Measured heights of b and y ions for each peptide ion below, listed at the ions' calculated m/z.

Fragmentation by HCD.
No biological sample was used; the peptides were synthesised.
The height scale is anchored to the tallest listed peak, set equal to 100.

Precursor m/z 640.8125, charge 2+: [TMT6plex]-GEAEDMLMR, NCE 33
- 175.119,46 y1
- 287.192,6 b1
- 306.159,6 y2
- 416.234,16 b2
- 419.243,3 y3
- 487.271,6 b3
- 550.284,75 y4
- 616.314,15 b4
- 665.311,12 y5
- 731.341,100 b5
- 794.354,4 y6
- 862.381,40 b6
- 865.391,11 y7
- 975.465,26 b7
- 994.433,3 y8
- 1106.506,13 b8

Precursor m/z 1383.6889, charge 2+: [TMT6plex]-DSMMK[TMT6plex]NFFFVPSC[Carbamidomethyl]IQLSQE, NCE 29
- 276.119,7 y2
- 345.197,15 b1
- 363.151,7 y3
- 432.229,2 b2
- 476.235,7 y4
- 563.270,4 b3
- 604.294,13 y5
- 694.310,5 b4
- 717.378,4 y6
- 803.912,24 b9²⁺
- 853.446,76 b10²⁺
- 877.408,3 y7
- 901.972,4 b11²⁺
- 945.488,8 b12²⁺
- 1025.504,22 b13²⁺
- 1037.037,6 y15²⁺
- 1051.568,10 b5
- 1061.493,100 y9
- 1082.046,26 b14²⁺
- 1146.075,91 b15²⁺
- 1160.562,13 y10
- 1165.611,9 b6
- 1202.617,60 b16²⁺
- 1246.133,32 b17²⁺
- 1307.630,4 y11
- 1310.162,16 b18²⁺
- 1312.679,13 b7
- 1454.698,2 y12
- 1459.748,19 b8
- 1606.816,32 b9
- 1705.885,83 b10

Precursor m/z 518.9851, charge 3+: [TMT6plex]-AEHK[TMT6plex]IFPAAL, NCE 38
- 132.102,18 y1
- 203.139,14 y2
- 274.176,2 y3
- 284.158,35 b3²⁺
- 301.207,4 b1
- 371.229,12 y4
- 430.250,14 b2
- 462.787,100 b4²⁺
- 518.297,2 y5
- 519.329,58 b5²⁺
- 567.309,3 b3
- 592.863,56 b6²⁺
- 641.390,5 b7²⁺
- 676.908,14 b8²⁺
- 712.427,3 b9²⁺

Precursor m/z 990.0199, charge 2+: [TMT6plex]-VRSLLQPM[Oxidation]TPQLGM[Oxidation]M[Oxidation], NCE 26
- 166.053,21 y1
- 313.089,23 y2
- 329.239,15 b1
- 370.110,43 y3
- 483.194,31 y4
- 485.340,10 b2
- 636.371,7 b9²⁺
- 685.456,15 b4
- 708.305,100 y6
- 748.926,32 b11²⁺
- 798.540,54 b5
- 805.469,59 b12²⁺
- 809.353,21 y7
- 833.979,27 b13²⁺
- 907.497,65 b14²⁺
- 1053.441,93 y9
- 1170.687,10 b8
- 1181.500,11 y10
- 1271.734,45 b9
- 1496.846,10 b11
- 1609.930,7 b12

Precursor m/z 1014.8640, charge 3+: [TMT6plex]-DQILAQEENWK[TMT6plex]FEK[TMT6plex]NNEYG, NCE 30
- 345.197,100 b1
- 473.256,92 b2
- 586.340,92 b3
- 699.424,83 b4
- 770.461,50 b5
- 793.933,17 y9²⁺
- 886.972,17 y10²⁺
- 898.520,33 b6
- 907.496,50 b11²⁺
- 943.994,33 y11²⁺
- 953.489,33 y6
- 981.030,8 b12²⁺
- 1008.515,33 y12²⁺
- 1027.562,25 b7
- 1045.552,25 b13²⁺
- 1073.036,8 y13²⁺
- 1082.532,17 y7
- 1137.066,8 y14²⁺
- 1156.605,17 b8
- 1172.584,25 y15²⁺
- 1229.126,25 y16²⁺
- 1229.600,58 y8
- 1270.648,17 b9
- 1285.668,8 y17²⁺
- 1349.698,17 y18²⁺

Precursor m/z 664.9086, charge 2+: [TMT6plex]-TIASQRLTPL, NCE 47
- 132.102,4 y1
- 229.155,100 y2
- 330.202,6 y3
- 331.218,78 b1
- 443.769,21 b6²⁺
- 444.302,67 b2
- 515.339,73 b3
- 599.388,2 y5
- 602.371,42 b4
- 727.446,5 y6
- 730.430,20 b5
- 814.478,8 y7
- 885.515,9 y8
- 886.531,8 b6
- 998.599,4 y9
- 999.615,4 b7
- 1100.662,3 b8

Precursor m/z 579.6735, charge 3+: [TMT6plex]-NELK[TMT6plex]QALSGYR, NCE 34
- 175.119,80 y1
- 472.302,40 b4²⁺
- 473.256,40 b2
- 536.332,60 b5²⁺
- 571.850,100 b6²⁺
- 595.320,20 y5
- 628.392,80 b7²⁺
- 632.882,60 y9²⁺
- 671.908,40 b8²⁺
- 697.404,20 y10²⁺
- 700.419,80 b9²⁺
- 781.951,80 b10²⁺